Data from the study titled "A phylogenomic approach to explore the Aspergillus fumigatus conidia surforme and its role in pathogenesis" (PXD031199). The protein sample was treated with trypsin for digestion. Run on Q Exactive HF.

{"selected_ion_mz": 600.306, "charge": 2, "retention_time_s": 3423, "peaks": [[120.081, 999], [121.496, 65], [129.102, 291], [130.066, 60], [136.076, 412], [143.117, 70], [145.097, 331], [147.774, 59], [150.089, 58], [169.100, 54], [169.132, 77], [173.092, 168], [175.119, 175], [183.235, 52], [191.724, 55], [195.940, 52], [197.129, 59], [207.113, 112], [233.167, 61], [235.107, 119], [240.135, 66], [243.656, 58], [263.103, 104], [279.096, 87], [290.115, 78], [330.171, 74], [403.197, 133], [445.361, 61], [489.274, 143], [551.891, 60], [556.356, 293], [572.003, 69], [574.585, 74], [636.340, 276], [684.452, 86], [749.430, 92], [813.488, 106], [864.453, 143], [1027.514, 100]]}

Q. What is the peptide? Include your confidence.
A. TAYDIFAAATR
Assignment confidence: near certain

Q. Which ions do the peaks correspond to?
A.
ion	m/z
y1	175.12
y5	489.27
y6	636.34
y7	749.43
y8	864.45
y9	1027.51
b2	173.09
y3-NH3	330.17
a2	145.10
internal AY-CO	207.11
internal AY	235.11
internal YD	279.10
F immonium	120.08
Y immonium	136.08

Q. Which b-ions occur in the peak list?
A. b2.

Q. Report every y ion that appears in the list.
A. y1, y5, y6, y7, y8 and y9.